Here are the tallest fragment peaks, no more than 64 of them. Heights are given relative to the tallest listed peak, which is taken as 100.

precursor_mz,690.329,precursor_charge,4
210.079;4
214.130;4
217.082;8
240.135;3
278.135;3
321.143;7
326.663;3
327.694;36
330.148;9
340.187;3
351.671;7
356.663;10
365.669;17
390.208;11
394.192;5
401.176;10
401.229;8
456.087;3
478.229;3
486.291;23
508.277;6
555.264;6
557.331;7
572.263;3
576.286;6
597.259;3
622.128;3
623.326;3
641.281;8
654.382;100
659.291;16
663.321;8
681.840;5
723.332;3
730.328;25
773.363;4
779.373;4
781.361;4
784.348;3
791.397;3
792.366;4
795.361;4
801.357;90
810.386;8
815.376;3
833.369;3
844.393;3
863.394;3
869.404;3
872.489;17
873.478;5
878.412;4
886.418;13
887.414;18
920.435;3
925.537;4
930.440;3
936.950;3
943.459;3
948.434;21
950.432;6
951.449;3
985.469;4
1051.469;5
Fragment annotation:
* 948.434 = b17(2+)
* 887.414 = y17(2+)
* 886.418 = b7
* 390.208 = y4
* 663.321 = y6
* 555.264 = b4
* 576.286 = y5
* 950.432 = y9
* 1051.469 = y10
* 779.373 = y15(2+)
* 878.412 = y17-18(2+)
* 985.469 = b8
* 792.366 = y7
* 214.130 = y2-18
* 278.135 = b4(2+)
* 936.950 = y18(2+)
* 815.376 = b6
* 863.394 = y8
* 326.663 = b5(2+)
* 869.404 = b7-17
Matches:
* [+42.0106]-NNRQPYAVSELAGHQTSAESWGTGR (prob. 80%)

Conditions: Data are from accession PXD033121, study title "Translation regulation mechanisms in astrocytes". Sample: Mus musculus. Digestion was done with trypsin. Acquisition: HCD on Q Exactive HF.